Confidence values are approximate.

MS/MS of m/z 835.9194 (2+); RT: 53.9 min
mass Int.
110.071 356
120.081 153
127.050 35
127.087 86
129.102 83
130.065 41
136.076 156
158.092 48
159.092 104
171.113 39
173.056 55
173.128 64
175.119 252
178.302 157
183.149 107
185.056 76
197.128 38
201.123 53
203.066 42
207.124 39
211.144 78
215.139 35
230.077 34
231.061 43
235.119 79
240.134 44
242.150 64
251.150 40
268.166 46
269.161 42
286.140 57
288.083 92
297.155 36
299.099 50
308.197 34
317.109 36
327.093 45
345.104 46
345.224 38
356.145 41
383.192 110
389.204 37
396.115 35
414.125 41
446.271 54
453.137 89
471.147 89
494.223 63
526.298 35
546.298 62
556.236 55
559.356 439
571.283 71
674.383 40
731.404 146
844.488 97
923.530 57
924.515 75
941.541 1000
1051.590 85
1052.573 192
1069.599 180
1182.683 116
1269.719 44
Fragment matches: y1 175.119, y3 345.224, y4 446.271, y5 559.356, y6 674.383, y7 731.404, y8 844.488, y9 941.541, y10 1069.599, y11 1182.683, y12 1269.719, b2 173.056, b3 288.083, b4 345.104, y1-NH3 158.092, y9-H2O 923.530, y9-NH3 924.515, y10-H2O 1051.590, y10-NH3 1052.573, y10-H2O++ 526.298, b4-H2O 327.093, b6-H2O 471.147, a4 317.109, int. LG 171.113, int. SI-CO 173.128, int. PL-CO 183.149, int. LT-H2O 197.128, int. SI 201.123, int. N[Deamidated]D-CO 203.066, int. PL 211.144, int. LT 215.139, int. DGG 230.077, int. N[Deamidated]D 231.061, int. IQ 242.150, int. PLG 268.166, int. LGD 286.140, int. PLGD 383.192
Best hit: GN[Deamidated]DGGSIQPLGDLTGLR
Estimated probability: 98%
Chemical formula: C69H115N21O27
Calculated monoisotopic mass: 1669.8271 Da
Precursor mass error: -1.7 ppm
Matched intensity: 66%
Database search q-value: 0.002
From protein: Transferrin-like domain-containing protein (O3P69_000894, A0AAW0UVA1)
Stretches of unproven order: G1-N2, G15-L16

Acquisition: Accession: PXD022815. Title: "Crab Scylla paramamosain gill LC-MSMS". organism=Scylla paramamosain. Peptides were produced with trypsin as the protease. Tandem mass spectra were obtained on Orbitrap Fusion Lumos by means of HCD fragmentation.